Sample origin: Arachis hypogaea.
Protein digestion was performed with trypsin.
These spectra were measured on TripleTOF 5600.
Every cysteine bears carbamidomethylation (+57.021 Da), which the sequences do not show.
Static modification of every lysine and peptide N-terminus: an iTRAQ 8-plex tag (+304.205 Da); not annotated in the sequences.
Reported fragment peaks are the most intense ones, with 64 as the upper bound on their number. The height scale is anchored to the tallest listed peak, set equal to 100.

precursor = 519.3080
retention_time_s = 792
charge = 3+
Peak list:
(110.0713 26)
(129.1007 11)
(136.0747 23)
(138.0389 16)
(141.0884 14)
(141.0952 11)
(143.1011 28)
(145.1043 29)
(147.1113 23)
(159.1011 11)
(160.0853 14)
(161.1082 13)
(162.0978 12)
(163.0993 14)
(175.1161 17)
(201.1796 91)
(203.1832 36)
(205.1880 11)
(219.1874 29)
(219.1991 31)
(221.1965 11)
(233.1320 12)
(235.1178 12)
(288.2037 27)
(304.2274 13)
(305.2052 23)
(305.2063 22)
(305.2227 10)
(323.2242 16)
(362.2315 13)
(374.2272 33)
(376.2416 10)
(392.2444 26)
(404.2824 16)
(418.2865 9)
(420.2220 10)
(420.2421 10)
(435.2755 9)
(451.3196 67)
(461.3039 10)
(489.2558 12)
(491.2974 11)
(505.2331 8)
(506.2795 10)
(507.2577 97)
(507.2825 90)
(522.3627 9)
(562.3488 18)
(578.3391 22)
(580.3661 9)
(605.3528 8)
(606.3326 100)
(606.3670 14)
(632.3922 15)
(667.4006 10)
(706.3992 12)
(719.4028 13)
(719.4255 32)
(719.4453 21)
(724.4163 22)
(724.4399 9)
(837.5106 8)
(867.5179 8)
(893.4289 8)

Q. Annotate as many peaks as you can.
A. {"y1 +K": 451.3196, "y2 +E": 580.3661, "y3 +S": 667.4006, "y4 +G": 724.4163, "y5 +L": 837.5106, "b1 +S": 392.2444, "b3 +DV": 606.3326, "b4 +I": 719.4255, "y2-18": 562.3488, "y4-18": 706.3992, "b2-18": 489.2558, "a3": 578.3391}

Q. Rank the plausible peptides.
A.
* SDVILGSEK [99%]

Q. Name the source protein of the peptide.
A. Dolichyl-diphosphooligosaccharide--protein glycosyltransferase 48 kDa subunit (Ahy_B03g068147, A0A445A8R7), residues 166 to 174.

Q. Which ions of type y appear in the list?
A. y1, y2, y3, y4 and y5.

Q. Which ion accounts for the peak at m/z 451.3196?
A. m/z 451.3196 = y1; the last residue (K), charge 1+.